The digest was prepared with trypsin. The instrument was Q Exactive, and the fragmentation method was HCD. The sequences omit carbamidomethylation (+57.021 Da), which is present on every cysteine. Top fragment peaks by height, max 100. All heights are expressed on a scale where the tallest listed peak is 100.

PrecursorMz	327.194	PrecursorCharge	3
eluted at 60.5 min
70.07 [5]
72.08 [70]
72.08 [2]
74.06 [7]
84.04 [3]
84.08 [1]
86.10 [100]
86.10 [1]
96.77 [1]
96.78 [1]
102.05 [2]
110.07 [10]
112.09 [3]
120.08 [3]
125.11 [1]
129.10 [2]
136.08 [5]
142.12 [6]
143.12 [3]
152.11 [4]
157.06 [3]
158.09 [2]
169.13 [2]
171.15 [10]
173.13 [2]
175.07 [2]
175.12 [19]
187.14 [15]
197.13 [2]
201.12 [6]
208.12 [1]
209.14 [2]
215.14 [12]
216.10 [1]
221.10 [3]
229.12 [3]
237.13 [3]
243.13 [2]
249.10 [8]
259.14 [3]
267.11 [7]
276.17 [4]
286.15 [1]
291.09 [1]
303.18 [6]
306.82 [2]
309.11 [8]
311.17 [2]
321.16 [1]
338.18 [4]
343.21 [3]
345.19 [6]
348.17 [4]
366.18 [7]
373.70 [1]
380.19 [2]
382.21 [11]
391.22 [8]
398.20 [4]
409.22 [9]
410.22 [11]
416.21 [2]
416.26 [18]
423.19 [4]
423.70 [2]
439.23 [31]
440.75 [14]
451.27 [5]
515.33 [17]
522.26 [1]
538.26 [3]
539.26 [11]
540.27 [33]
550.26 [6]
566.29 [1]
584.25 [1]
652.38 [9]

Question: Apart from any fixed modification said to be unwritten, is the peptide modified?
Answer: No reportable modification.

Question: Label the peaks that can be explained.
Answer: 72.08 -> imm(V) | 84.04 -> imm(E-H2O) | 86.10 -> imm(L/I) | 102.05 -> imm(E) | 110.07 -> imm(H) | 112.09 -> imm(R-NH3) | 158.09 -> y1-NH3 | 171.15 -> a2 | 175.12 -> y1 | 201.12 -> VE-CO internal | 209.14 -> HV-CO internal | 229.12 -> VE internal | 237.13 -> HV internal | 249.10 -> EH-H2O internal | 267.11 -> EH internal | 286.15 -> y2-NH3 | 303.18 -> y2 | 348.17 -> VEH-H2O internal | 366.18 -> VEH internal | 382.21 -> y6-H2O²⁺ | 391.22 -> y6²⁺ | 416.26 -> y3 | 440.75 -> y7²⁺ | 515.33 -> y4 | 652.38 -> y5

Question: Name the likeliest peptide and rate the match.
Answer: VVEHVIQR
Estimated confidence: very high

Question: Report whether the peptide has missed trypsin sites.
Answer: None.

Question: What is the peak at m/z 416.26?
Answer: What appears at m/z 416.26 is y3, namely the last 3 residues (IQR), charge 1+.

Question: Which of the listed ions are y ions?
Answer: y1, y2, y3, y4, y5, y6 and y7.